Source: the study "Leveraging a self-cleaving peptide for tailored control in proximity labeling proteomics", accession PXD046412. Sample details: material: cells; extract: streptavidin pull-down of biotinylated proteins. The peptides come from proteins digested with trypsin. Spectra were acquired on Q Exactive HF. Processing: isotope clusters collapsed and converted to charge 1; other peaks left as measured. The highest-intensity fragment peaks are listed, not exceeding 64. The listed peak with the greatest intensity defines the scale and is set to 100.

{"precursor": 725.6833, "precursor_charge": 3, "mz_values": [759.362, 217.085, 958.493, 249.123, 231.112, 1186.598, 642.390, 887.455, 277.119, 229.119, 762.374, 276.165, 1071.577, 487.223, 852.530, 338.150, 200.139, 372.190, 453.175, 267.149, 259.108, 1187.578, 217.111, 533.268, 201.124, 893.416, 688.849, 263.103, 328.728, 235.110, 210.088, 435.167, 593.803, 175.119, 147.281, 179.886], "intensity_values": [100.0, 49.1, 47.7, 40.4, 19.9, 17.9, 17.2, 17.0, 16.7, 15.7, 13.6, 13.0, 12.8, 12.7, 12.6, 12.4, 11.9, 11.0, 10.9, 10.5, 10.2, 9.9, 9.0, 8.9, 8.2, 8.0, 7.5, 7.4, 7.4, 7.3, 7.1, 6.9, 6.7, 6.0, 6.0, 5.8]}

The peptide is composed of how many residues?
It contains 17 residues.

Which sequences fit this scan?
EFLDFFW(kyn)DIAKPEQETR
ID confidence: good, 90%

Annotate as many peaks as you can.
175.119 → y1
200.139 → internal AK
201.124 → internal LD-CO
229.119 → internal LD
249.123 → a2
259.108 → b2-H2O
263.103 → internal DF
276.165 → y2
277.119 → b2
338.150 → internal FW(kyn)
372.190 → b3-H2O
453.175 → internal FW(kyn)D
487.223 → b4-H2O
533.268 → y4
593.803 → y10++
688.849 → y11++
759.362 → y6
762.374 → y12++
887.455 → y7
893.416 → y14++
958.493 → y8
1071.577 → y9
1186.598 → y10

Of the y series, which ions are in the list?
y1, y2, y4, y6, y7, y8, y9, y10, y11, y12 and y14.

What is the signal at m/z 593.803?
m/z 593.803 corresponds to y10++, i.e. the last 10 residues (DIAKPEQETR), charge 2+.

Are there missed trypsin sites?
No site was missed.